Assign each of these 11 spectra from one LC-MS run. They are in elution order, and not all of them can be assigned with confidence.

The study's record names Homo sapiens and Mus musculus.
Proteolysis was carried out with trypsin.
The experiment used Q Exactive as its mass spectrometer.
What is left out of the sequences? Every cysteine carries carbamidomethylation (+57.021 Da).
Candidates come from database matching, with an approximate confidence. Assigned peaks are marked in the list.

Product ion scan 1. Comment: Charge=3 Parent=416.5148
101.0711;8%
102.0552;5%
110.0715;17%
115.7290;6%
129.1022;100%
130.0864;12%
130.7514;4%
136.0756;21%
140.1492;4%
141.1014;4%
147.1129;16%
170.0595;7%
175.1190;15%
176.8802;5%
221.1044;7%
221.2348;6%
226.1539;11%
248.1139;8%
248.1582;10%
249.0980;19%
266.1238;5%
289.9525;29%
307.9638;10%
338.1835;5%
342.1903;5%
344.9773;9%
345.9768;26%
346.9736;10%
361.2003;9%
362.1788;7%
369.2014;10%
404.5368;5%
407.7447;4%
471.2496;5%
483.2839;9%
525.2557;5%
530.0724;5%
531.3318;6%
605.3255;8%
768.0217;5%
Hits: none found
Observed mass: 1246.523 Da

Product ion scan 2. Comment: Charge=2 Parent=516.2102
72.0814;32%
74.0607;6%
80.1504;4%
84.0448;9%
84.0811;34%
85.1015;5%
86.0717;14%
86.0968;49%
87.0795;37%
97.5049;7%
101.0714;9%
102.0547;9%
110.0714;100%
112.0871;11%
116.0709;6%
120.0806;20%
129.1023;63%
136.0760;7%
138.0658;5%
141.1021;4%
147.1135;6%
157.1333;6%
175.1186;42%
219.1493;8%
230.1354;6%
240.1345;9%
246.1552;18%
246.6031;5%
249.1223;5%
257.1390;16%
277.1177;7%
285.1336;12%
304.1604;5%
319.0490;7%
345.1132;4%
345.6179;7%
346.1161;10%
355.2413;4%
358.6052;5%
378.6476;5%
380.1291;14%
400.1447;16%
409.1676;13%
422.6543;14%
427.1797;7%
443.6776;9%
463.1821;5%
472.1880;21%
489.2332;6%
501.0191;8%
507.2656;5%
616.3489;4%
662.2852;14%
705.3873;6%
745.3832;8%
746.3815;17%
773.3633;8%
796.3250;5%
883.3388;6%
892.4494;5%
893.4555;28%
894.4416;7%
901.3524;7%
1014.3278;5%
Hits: unassigned
Observed mass: 1030.406 Da

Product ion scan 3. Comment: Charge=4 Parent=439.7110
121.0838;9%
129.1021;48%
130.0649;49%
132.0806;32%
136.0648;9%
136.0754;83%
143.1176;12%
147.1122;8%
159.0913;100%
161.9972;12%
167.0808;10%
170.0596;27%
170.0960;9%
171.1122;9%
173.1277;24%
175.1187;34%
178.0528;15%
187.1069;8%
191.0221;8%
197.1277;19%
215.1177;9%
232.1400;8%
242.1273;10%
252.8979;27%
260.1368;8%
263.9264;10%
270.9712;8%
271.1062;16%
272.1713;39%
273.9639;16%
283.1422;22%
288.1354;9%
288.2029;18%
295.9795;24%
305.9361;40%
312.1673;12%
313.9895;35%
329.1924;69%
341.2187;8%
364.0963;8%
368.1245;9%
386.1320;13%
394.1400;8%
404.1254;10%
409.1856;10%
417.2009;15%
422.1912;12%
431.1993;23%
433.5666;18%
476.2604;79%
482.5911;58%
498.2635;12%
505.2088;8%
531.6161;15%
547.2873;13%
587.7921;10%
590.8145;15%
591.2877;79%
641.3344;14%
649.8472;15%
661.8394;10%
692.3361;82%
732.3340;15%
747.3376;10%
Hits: unidentified
Observed mass: 1754.815 Da

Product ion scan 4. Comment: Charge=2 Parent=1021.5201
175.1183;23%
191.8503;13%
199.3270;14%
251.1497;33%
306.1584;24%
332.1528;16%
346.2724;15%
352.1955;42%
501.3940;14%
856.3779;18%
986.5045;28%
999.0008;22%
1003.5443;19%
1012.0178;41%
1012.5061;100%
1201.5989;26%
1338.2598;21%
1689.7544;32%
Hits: unidentified
Observed mass: 2041.026 Da

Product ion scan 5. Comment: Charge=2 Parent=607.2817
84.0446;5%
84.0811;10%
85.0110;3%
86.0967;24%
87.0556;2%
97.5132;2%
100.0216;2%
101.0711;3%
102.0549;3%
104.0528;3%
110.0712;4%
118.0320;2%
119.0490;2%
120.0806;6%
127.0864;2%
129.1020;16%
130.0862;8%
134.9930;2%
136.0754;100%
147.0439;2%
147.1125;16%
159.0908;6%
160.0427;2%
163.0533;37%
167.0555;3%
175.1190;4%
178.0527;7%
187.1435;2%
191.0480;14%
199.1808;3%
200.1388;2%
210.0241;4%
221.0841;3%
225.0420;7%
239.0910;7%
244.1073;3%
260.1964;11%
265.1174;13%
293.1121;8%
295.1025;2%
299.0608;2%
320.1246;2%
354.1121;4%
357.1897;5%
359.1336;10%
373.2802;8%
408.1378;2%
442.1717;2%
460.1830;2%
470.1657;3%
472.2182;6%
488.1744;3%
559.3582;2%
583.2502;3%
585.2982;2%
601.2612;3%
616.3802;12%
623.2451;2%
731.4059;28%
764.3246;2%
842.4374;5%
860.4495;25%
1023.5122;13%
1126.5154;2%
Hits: no confident match
Observed mass: 1212.549 Da

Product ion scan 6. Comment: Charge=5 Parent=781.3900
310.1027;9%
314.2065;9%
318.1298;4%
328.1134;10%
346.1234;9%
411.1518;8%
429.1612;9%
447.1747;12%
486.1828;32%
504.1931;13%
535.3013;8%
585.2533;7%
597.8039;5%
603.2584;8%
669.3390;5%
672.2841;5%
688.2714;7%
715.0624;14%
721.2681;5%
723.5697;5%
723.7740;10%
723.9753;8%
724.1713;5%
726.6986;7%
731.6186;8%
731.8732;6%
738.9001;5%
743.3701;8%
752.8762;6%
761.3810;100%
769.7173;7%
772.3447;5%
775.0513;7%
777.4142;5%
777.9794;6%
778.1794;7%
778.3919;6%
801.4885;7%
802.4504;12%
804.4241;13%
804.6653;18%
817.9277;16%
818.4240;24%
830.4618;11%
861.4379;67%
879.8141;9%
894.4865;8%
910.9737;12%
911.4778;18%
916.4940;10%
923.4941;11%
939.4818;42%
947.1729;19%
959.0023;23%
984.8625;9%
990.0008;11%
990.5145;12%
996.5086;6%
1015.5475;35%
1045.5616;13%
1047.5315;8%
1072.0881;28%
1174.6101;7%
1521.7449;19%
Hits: no confident match
Observed mass: 3901.914 Da

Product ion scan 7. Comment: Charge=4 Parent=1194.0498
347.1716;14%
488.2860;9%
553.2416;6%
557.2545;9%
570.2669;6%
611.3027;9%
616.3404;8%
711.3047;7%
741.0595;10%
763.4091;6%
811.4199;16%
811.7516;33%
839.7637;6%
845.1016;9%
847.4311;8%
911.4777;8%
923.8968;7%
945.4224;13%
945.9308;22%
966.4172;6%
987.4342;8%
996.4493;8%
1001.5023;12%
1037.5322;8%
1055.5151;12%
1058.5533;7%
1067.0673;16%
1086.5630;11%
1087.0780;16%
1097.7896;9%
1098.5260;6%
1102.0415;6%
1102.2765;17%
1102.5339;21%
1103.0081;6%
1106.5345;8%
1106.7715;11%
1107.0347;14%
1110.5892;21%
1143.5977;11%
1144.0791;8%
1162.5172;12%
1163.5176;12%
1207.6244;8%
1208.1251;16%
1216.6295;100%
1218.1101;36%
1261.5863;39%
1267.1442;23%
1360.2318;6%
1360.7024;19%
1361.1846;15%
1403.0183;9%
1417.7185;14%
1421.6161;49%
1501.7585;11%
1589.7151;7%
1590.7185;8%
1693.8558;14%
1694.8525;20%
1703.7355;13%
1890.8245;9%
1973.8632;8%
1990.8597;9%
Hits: not identified
Observed mass: 4772.170 Da

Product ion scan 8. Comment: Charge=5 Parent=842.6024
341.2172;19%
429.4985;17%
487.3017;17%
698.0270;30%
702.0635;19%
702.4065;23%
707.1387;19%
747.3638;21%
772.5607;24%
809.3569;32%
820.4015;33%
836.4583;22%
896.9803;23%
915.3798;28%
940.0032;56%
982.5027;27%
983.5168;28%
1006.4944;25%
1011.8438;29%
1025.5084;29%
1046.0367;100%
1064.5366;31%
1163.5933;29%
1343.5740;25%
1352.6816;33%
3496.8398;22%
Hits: no confident match
Observed mass: 4207.976 Da

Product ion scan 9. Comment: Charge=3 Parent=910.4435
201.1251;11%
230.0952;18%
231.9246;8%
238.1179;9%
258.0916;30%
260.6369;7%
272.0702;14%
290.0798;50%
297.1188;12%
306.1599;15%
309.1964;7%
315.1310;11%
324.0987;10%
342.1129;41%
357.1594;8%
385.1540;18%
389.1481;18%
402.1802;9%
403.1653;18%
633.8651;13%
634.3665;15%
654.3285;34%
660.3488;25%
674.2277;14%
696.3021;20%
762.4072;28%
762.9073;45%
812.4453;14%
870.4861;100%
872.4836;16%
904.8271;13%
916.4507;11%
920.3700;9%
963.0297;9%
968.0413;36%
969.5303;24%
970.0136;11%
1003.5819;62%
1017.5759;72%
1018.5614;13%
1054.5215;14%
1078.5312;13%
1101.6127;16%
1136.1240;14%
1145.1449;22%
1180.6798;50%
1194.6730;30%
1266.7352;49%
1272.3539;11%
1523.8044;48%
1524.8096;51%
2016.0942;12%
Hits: unidentified
Observed mass: 2728.309 Da

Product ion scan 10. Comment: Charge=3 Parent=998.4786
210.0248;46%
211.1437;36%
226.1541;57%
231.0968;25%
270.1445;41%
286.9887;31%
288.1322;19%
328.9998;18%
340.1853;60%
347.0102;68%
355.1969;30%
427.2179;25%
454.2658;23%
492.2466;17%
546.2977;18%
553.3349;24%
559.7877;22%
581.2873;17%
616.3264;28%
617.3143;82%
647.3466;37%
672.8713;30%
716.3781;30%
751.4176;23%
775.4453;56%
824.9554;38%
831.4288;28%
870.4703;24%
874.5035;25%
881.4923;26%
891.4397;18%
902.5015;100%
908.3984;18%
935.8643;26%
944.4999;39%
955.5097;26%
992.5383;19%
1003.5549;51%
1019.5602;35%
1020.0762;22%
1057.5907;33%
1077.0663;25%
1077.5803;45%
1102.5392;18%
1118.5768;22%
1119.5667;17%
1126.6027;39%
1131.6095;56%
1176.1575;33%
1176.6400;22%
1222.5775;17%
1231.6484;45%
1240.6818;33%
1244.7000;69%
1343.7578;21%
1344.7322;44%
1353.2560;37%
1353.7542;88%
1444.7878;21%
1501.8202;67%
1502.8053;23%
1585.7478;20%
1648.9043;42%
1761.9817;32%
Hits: none found
Observed mass: 2992.414 Da

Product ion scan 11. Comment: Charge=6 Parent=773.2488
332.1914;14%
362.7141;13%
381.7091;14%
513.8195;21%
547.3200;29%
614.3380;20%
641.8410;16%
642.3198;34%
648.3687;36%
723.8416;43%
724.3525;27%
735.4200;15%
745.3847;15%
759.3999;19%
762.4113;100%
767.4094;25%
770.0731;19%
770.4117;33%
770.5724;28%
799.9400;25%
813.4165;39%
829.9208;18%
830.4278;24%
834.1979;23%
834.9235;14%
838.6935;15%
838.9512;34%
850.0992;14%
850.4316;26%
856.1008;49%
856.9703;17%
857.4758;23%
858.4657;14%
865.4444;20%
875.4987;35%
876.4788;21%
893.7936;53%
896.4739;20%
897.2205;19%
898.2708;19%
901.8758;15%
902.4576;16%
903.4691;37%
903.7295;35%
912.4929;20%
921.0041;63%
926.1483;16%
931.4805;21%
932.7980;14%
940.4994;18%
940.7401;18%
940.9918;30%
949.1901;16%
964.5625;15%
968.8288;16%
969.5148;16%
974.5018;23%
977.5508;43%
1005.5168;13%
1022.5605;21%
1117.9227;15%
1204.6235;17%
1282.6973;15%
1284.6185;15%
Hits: unidentified
Observed mass: 4633.449 Da